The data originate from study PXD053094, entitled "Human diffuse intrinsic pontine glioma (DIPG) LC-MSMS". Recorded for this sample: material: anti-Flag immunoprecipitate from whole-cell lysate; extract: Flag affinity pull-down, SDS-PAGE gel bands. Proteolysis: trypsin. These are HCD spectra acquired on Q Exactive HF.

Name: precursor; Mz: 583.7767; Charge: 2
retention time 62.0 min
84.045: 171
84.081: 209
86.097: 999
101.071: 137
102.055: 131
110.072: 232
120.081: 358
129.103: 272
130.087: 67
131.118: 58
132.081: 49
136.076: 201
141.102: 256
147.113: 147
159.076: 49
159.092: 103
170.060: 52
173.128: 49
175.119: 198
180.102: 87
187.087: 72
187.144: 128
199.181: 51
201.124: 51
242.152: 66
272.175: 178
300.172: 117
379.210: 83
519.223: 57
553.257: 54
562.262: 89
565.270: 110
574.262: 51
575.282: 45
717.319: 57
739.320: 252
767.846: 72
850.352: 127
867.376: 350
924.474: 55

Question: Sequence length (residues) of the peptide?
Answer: A total of 9 residues.

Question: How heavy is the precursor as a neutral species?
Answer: Take the m/z, subtract 1.00728, multiply what remains by 2, and you get 1165.539 Da.

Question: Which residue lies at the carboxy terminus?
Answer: R = arginine.

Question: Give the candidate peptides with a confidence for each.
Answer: LWQC(+71.04)GEGFR
Confidence: 0.90

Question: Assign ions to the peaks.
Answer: 86.097 (imm. L/I); 120.081 (imm. F); 867.376 (y7); 739.320 (y6); 175.119 (y1); 272.175 (a2); 84.045 (imm. E-H2O); 101.071 (imm. Q); 102.055 (imm. E); 850.352 (y7-NH3); 300.172 (b2); 565.270 (y5); 159.092 (imm. W); 379.210 (y3)

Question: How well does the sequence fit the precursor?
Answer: theoretical_mz=583.7742; error=+4.3 ppm.

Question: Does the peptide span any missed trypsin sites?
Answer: No site was missed.

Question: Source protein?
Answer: U3 small nucleolar RNA-interacting protein 2 (RRP9, O43818), residues 402 to 410.